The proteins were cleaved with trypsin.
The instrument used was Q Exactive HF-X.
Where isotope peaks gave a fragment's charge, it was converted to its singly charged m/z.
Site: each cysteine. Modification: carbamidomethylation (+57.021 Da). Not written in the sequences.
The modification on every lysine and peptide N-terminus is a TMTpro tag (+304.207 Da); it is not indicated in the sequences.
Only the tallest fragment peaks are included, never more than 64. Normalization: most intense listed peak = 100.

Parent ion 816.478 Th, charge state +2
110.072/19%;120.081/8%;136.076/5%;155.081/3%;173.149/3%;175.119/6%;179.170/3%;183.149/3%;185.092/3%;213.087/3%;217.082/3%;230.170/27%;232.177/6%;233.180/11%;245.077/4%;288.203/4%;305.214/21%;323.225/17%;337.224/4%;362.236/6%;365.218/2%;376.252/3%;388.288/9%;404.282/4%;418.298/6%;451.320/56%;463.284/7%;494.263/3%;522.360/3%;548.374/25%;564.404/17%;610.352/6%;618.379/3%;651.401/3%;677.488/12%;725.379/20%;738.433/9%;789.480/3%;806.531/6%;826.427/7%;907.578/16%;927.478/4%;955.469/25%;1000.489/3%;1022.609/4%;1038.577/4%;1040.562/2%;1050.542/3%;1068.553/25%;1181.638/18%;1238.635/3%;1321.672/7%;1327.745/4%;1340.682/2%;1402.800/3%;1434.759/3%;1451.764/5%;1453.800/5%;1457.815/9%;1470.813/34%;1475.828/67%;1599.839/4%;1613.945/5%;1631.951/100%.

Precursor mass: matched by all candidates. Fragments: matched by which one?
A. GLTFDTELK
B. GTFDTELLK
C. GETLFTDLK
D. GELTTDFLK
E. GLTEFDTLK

Answer: B

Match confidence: confident
Fragment matches:
imm F: 120.081
whole tag: 305.214
b1: 362.236
y1: 451.320
b2: 463.284
y2: 564.404
b3: 610.352
y3: 677.488
b4: 725.379
y4: 806.531
b5: 826.427
y5: 907.578
a6: 927.478
b6: 955.469
y6: 1022.609
a7: 1040.562
b7-H2O: 1050.542
b7: 1068.553
b8: 1181.638
prec: 1631.951